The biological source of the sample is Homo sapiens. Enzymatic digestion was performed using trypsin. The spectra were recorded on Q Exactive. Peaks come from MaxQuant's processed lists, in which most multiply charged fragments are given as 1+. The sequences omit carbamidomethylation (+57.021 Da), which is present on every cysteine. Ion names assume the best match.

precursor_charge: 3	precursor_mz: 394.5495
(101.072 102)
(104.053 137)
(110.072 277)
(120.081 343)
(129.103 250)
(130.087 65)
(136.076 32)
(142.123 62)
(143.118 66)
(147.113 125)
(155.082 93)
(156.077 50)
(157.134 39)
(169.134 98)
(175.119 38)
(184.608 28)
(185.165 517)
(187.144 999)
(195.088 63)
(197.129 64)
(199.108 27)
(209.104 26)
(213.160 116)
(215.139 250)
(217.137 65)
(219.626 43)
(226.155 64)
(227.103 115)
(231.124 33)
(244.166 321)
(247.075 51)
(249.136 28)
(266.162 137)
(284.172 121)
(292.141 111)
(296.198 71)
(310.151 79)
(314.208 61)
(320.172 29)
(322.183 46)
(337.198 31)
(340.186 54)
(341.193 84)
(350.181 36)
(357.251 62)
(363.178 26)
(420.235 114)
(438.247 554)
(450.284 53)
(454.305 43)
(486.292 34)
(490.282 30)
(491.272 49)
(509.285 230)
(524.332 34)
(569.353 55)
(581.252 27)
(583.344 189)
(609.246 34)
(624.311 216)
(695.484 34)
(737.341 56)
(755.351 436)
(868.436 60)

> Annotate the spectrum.
147.113: y1
284.172: y2
341.193: y3
438.247: y4
219.626: y4²⁺
509.285: y5
624.311: y6
755.351: y7
868.436: y8
213.160: b2
314.208: b3
129.103: y1-H2O
130.087: y1-NH3
266.162: y2-H2O
420.235: y4-H2O
737.341: y7-H2O
296.198: b3-H2O
185.165: a2
155.082: internal PG
187.144: internal IT-CO
195.088: internal GH
197.129: internal IT-H2O
215.139: internal IT
247.075: internal MD
292.141: internal PGH
363.178: internal APGH
104.053: imm. M
110.072: imm. H

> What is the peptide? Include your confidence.
1) VITLMDAPGHK | 0.99

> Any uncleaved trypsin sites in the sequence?
No missed sites.